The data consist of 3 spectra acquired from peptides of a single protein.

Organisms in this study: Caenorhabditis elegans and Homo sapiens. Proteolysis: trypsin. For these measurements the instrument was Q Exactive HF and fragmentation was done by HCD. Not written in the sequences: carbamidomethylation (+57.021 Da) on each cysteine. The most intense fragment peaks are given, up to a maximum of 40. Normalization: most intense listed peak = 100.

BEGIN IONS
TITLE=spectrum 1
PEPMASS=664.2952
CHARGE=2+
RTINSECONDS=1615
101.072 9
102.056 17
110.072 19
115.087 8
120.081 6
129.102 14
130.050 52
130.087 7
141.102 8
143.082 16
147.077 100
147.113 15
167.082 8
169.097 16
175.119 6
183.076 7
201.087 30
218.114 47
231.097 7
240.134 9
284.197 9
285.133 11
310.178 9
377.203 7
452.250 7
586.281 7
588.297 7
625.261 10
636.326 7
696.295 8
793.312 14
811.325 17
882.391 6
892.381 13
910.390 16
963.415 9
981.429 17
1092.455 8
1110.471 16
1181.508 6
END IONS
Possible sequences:
* EETGAHADVAEAQ [very strong, 99%]
Identified fragments: y1 at 147.077, y2 at 218.114, b6 at 625.261, b7 at 696.295, b8 at 811.325, b9 at 910.390, b10 at 981.429, b11 at 1110.471, b12 at 1181.508, y1-NH3 at 130.050, y2-NH3 at 201.087, b8-H2O at 793.312, b9-H2O at 892.381, b10-H2O at 963.415, b11-H2O at 1092.455, a1 at 102.056, a2 at 231.097, a9 at 882.391, Q immonium at 101.072, H immonium at 110.072

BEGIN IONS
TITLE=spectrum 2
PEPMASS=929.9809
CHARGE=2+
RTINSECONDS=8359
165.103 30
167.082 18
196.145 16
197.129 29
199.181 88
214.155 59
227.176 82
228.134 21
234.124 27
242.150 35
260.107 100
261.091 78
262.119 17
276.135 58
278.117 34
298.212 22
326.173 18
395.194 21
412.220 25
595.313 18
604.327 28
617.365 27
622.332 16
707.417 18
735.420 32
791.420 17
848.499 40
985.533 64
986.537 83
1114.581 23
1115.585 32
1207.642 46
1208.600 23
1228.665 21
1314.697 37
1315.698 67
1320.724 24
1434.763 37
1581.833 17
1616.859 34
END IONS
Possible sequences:
* LLATQAHLGSTNLNFQM [very strong, 99%]
Identified fragments: y2 at 278.117, b2 at 227.176, b3 at 298.212, b7 at 735.420, b8 at 848.499, b12 at 1207.642, b12^2+ at 604.327, b13 at 1320.724, b14 at 1434.763, b15 at 1581.833, b15^2+ at 791.420, y2-H2O at 260.107, y2-NH3 at 261.091, b12-H2O^2+ at 595.313, a2 at 199.181, a7 at 707.417

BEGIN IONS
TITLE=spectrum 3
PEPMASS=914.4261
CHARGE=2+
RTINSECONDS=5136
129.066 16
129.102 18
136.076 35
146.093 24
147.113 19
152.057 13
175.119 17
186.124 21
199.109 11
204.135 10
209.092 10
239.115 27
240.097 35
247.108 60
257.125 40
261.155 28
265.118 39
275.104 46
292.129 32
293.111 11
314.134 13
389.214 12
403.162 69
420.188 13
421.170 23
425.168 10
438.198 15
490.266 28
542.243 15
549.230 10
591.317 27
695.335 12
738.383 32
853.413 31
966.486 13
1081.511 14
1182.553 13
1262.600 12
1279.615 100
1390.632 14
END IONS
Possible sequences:
* EYQQPTDIDFTTQGGK [very strong, 99%]
Identified fragments: y1 at 147.113, y2 at 204.135, y3 at 261.155, y4 at 389.214, y5 at 490.266, y6 at 591.317, y7 at 738.383, y8 at 853.413, y9 at 966.486, y10 at 1081.511, y11 at 1182.553, y12 at 1279.615, b2 at 293.111, b3 at 421.170, b4 at 549.230, y1-H2O at 129.102, y2-H2O at 186.124, y12-NH3 at 1262.600, y13-NH3 at 1390.632, y13-H2O^2+ at 695.335, b2-H2O at 275.104, b3-H2O at 403.162, a2 at 265.118, int(PT) at 199.109, int(QQ) at 257.125, int(YQ) at 292.129, int(PTD) at 314.134, int(YQQ) at 420.188, int(PTDID) at 542.243, Y immonium at 136.076

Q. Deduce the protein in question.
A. Small ribosomal subunit protein uS2 (rps-0, P46769, Caenorhabditis elegans).

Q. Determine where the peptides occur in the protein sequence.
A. LLATQAHLGSTNLNFQM (18-34), EETGAHADVAEAQ (218-230), EYQQPTDIDFTTQGGK (231-246).

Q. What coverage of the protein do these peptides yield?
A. The protein has 276 residues and they cover 46 of them (17%).